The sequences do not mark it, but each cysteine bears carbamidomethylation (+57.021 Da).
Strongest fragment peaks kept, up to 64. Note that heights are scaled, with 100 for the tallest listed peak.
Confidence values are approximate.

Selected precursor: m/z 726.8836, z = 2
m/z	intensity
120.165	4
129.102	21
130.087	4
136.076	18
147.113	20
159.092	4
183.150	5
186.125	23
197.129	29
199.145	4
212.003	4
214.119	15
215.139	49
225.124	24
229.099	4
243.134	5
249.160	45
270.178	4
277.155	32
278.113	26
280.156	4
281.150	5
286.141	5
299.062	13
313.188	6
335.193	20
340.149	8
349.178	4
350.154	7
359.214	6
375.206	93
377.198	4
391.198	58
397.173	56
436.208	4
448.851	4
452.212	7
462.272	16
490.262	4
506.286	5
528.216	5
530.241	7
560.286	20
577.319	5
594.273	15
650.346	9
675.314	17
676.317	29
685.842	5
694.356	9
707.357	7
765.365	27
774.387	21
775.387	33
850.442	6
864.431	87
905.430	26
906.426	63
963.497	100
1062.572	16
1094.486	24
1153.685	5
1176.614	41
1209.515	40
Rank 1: LYNVVVDTDVTSK
Match confidence: 0.99
Modified residues: none | Chemical formula: C64H105N15O23 | Calculated monoisotopic mass: 1451.7508 Da | Backbone bonds with an ion: 7 of 12 | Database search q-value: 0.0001 | From protein: Structural maintenance of chromosomes protein (LOC113492451, A0A7E5VBM4) | Species: Trichoplusia ni | Residues whose order the peaks leave open: L1-Y2, D7-V10, T11-S12
What each peak is: 129.102 -> y1-H2O+ | 130.087 -> y1-NH3+ | 136.076 -> imm Y | 147.113 -> y1+ | 249.160 -> a2+ | 277.155 -> b2+ | 313.188 -> int(NVV) | 335.193 -> y3+ | 391.198 -> b3+ | 462.272 -> a4+ | 490.262 -> b4+ | 765.365 -> y7+ | 864.431 -> y8+ | 963.497 -> y9+ | 1062.572 -> y10+ | 1176.614 -> y11+

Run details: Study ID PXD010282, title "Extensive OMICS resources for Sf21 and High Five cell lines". The study's record names Spodoptera frugiperda and Trichoplusia ni. The protease used was trypsin. Where isotope peaks gave a fragment's charge, it was converted to its singly charged m/z.